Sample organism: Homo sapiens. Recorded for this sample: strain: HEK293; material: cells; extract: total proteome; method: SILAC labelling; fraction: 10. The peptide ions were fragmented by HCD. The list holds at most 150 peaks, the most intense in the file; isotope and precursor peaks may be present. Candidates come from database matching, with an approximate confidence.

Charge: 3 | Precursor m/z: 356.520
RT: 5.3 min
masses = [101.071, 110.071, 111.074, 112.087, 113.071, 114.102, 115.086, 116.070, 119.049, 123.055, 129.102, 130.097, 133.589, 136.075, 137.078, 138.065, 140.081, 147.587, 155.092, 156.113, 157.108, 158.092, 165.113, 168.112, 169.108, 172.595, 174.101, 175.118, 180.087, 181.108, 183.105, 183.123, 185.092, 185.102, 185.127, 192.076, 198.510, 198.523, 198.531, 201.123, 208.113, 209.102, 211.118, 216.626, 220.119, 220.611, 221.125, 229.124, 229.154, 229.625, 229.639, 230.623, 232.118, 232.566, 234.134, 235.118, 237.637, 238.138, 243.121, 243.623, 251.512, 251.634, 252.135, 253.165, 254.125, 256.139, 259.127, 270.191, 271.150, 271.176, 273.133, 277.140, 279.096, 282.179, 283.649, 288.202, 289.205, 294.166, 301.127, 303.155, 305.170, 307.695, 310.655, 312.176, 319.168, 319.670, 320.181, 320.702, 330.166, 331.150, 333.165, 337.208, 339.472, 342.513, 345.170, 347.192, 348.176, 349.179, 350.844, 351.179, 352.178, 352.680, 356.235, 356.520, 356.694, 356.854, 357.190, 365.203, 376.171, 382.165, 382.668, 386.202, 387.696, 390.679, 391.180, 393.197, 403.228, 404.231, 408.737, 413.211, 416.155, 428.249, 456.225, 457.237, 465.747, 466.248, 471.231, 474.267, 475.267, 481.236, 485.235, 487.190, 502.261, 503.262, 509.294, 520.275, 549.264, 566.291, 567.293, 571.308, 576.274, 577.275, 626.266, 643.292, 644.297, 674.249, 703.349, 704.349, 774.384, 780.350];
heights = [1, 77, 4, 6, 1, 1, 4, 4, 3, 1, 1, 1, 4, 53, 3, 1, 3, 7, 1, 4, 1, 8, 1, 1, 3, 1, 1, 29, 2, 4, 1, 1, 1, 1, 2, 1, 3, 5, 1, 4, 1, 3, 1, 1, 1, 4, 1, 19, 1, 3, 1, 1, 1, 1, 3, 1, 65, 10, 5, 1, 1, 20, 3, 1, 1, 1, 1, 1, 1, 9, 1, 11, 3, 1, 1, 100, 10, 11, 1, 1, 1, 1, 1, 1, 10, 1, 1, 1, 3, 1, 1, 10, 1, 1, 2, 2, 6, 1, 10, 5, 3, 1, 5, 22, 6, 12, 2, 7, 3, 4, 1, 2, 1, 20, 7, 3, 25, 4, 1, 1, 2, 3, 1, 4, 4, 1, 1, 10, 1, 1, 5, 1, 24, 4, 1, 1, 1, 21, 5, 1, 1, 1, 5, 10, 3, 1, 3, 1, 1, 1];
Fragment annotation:
| m/z | ion |
|---|---|
| 110.071 | Imm-H |
| 111.074 | Imm-H M+1 |
| 112.087 | Imm-R-NH3 |
| 136.075 | Imm-Y |
| 137.078 | Imm-Y M+1 |
| 147.587 | b2++ |
| 157.108 | y1-H2O |
| 158.092 | y1-NH3 |
| 174.101 | b3-H2O++ |
| 175.118 | y1 |
| 181.108 | internal-AH-CO |
| 183.105 | b3++ |
| 209.102 | internal-AH |
| 243.121 | b4-NH3++ |
| 243.623 | b4-NH3++ M+1 |
| 251.634 | b4++ |
| 252.135 | b4++ M+1 |
| 270.191 | y2-H2O |
| 271.176 | y2-NH3 |
| 273.133 | internal-HY-CO |
| 277.140 | b2-NH3 |
| 279.096 | internal-YD |
| 283.649 | y4++ |
| 288.202 | y2 |
| 289.205 | y2 M+1 |
| 294.166 | b2 |
| 301.127 | internal-HY |
| 333.165 | b5++ |
| 337.208 | a3 |
| 347.192 | b3-H2O |
| 348.176 | b3-NH3 |
| 349.179 | b3-NH3 M+1 |
| 350.844 | precursor-NH3+++ |
| 351.179 | precursor-NH3+++ M+1 |
| 352.178 | y5++ |
| 352.680 | y5++ M+1 |
| 356.520 | precursor+++ |
| 356.854 | precursor+++ M+1 |
| 357.190 | precursor+++ M+2 |
| 365.203 | b3 |
| 382.165 | b6-NH3++ |
| 382.668 | b6-NH3++ M+1 |
| 386.202 | y3-NH3 |
| 387.696 | y6++ |
| 390.679 | b6++ |
| 391.180 | b6++ M+1 |
| 403.228 | y3 |
| 404.231 | y3 M+1 |
| 416.155 | internal-HYD |
| 457.237 | y7-NH3++ |
| 465.747 | y7++ |
| 466.248 | y7++ M+1 |
| 474.267 | a4 |
| 475.267 | a4 M+1 |
| 485.235 | b4-NH3 |
| 487.190 | internal-AHYD |
| 502.261 | b4 |
| 503.262 | b4 M+1 |
| 549.264 | y4-NH3 |
| 566.291 | y4 |
| 567.293 | y4 M+1 |
| 703.349 | y5 |
| 704.349 | y5 M+1 |
| 774.384 | y6 |
| 780.350 | b6 |
ID: HRAHYDLR [almost certain]
PTMs: none | Elemental formula: C46H70N18O12 | Intensity explained: 71% | Bond coverage: 7 of 7 | Protein: Alpha-2-HS-glycoprotein (AHSG, P02765) | Neutral mass: 1066.538 Da | Residues whose order the peaks leave open: none